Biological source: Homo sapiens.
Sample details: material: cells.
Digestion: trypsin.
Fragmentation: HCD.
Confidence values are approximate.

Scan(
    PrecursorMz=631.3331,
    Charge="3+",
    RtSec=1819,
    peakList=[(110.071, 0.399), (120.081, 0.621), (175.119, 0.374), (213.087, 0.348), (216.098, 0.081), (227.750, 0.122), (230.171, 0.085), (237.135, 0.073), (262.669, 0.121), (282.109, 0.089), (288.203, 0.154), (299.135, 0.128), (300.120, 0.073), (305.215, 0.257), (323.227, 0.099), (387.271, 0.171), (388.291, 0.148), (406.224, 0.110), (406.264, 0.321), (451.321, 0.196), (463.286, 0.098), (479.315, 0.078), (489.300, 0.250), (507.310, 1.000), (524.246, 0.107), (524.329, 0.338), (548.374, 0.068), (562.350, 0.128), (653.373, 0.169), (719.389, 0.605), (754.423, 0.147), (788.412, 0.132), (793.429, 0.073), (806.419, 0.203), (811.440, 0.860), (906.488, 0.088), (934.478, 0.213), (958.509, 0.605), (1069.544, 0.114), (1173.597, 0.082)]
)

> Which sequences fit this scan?
[TMTpro]-TTPDSQFGTEHVLR
Chance of being right: 0.99

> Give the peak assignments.
110.07 imm H, 120.08 imm F, 175.12 y1, 213.09 internal PD, 216.10 internal SQ, 237.14 internal HV, 262.67 y4(2+), 282.11 internal PDS-H2O, 288.20 y2, 300.12 internal PDS, 305.22 whole tag, 387.27 y3, 406.22 y7(2+), 406.26 b1, 479.32 a2, 489.30 b2-H2O, 507.31 b2, 524.33 y4, 653.37 y5, 719.39 b4, 754.42 y6, 788.41 b5-H2O, 793.43 y7-H2O, 806.42 b5, 811.44 y7, 906.49 a6, 934.48 b6, 958.51 y8, 1069.54 y9-NH3, 1173.60 y10

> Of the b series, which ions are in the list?
b1, b2, b4, b5 and b6.